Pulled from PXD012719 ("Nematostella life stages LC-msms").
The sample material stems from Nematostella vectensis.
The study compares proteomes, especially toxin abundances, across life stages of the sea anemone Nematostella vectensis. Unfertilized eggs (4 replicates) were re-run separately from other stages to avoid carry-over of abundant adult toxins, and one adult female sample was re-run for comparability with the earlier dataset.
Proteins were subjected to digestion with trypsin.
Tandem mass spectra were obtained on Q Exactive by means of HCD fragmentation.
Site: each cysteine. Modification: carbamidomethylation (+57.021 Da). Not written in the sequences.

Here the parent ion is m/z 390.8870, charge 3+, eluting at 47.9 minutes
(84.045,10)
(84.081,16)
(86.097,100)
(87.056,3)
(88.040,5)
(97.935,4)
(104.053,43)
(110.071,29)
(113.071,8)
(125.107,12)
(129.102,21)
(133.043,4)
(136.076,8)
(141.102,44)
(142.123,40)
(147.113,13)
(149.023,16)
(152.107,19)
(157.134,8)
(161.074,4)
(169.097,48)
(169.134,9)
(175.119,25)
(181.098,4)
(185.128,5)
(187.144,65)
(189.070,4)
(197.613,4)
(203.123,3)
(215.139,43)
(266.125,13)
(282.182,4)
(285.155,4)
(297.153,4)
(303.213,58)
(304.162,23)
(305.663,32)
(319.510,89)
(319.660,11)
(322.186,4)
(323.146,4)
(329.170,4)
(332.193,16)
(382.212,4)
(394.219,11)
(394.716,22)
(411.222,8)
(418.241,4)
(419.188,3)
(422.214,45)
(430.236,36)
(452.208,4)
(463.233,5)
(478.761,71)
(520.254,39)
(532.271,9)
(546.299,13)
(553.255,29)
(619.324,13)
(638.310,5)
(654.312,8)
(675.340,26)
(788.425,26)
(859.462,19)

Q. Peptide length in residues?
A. Residue count: 10.

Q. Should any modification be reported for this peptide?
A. None to report.

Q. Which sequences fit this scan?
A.
1. LTPALEQDKR (very high)

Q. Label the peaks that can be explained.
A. L/I immonium at 86.097, y8+++ at 319.510, y8++ at 478.761, a2+ at 187.144, y2+ at 303.213, internal PA at 169.097, internal PA-CO at 141.102, b2+ at 215.139, y7++ at 430.236, y5+ at 675.340, y6+ at 788.425, y1+ at 175.119, y6++ at 394.716, y7+ at 859.462, K-NH3 immonium at 84.081, y4+ at 546.299, E-H2O immonium at 84.045, internal PALE at 411.222, internal AL-CO at 157.134, internal PALEQD at 654.312, internal AL at 185.128, D immonium at 88.040, y3+ at 418.241, y5-H2O++ at 329.170, internal PAL at 282.182